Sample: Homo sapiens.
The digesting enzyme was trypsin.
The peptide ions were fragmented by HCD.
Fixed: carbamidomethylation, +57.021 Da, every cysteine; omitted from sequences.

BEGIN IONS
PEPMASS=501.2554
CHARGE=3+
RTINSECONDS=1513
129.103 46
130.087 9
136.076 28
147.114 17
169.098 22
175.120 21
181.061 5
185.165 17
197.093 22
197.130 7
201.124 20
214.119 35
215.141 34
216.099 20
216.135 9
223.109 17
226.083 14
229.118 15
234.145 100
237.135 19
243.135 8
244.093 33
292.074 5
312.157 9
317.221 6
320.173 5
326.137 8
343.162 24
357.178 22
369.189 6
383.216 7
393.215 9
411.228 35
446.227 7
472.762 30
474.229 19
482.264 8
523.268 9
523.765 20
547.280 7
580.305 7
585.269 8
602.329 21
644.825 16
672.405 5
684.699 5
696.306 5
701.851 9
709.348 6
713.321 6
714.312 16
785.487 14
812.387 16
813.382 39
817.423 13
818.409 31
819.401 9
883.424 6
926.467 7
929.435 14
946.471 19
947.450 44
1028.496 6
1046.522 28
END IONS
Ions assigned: 147.11 -> y1 +K; 234.15 -> y2 +S; 446.23 -> y4 +PD; 602.33 -> y5 +R; 818.41 -> y7 +TN[Deamidated]; 947.45 -> y8 +E; 474.23 -> y8(2+); 1046.52 -> y9 +V; 523.77 -> y9(2+); 580.31 -> y10(2+) +I; 644.83 -> y11(2+) +E; 701.85 -> y12(2+) +N; 214.12 -> b2 +VN; 343.16 -> b3 +E; 129.10 -> y1-H2O; 130.09 -> y1-NH3; 216.14 -> y2-H2O; 929.44 -> y8-H2O; 1028.50 -> y9-H2O; 197.09 -> b2-NH3; 326.14 -> b3-NH3; 201.12 -> VE-CO internal; 215.14 -> EI-CO internal; 216.10 -> NE-CO internal; 226.08 -> NE-H2O internal; 229.12 -> VE internal; 243.14 -> EI internal; 244.09 -> NE internal; 357.18 -> NEI internal; 369.19 -> N[Deamidated]RP internal
Assignment: VNEIVETN[Deamidated]RPDSK
Confidence: firm, 99%
Alternative assignments: none found
Modified residues: deamidation on N8
Precursor mass error: +1.6 ppm
Protein: 26S proteasome non-ATPase regulatory subunit 6 (PSMD6, Q15008)
Taxon: Homo sapiens
Neutral mass: 1500.744 Da